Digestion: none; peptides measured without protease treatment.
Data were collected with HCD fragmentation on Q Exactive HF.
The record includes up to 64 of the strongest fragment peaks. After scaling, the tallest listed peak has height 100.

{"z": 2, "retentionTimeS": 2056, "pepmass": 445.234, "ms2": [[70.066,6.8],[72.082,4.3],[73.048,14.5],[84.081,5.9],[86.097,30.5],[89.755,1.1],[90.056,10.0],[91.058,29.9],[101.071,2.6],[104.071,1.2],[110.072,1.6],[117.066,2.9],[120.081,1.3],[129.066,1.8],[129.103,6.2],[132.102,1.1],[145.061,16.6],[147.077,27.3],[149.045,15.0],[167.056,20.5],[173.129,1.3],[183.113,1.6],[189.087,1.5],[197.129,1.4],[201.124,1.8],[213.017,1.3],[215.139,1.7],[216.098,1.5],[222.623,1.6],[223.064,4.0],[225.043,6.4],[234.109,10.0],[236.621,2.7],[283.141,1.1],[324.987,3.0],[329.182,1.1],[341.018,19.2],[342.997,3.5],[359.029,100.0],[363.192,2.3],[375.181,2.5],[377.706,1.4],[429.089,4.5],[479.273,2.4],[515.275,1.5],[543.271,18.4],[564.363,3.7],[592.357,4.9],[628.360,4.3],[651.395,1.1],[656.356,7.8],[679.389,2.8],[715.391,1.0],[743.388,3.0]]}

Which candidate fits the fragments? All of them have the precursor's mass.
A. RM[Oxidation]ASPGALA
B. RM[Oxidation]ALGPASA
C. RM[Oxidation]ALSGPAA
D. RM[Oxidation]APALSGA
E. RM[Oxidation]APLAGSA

D, that is, RM[Oxidation]APALSGA. Matches among the b and y ions: 3 for A, 3 for B, 3 for C, 8 for D and 6 for E.

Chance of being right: 0.99
Identified fragments: 90.056 is y1 +A, 147.077 is y2 +G, 234.109 is y3 +S, 375.181 is b3 +RM[Oxidation]A, 236.621 is b4^2+ +P, 543.271 is b5 +A, 656.356 is b6 +L, 743.388 is b7 +S, 129.066 is y2-H2O, 216.098 is y3-H2O, 329.182 is y4-H2O, 479.273 is b5-CH4SO, 592.357 is b6-CH4SO, 679.389 is b7-CH4SO, 363.192 is b7-H2O^2+, 515.275 is a5, 628.360 is a6, 715.391 is a7, 70.066 is imm. P, 86.097 is imm. L/I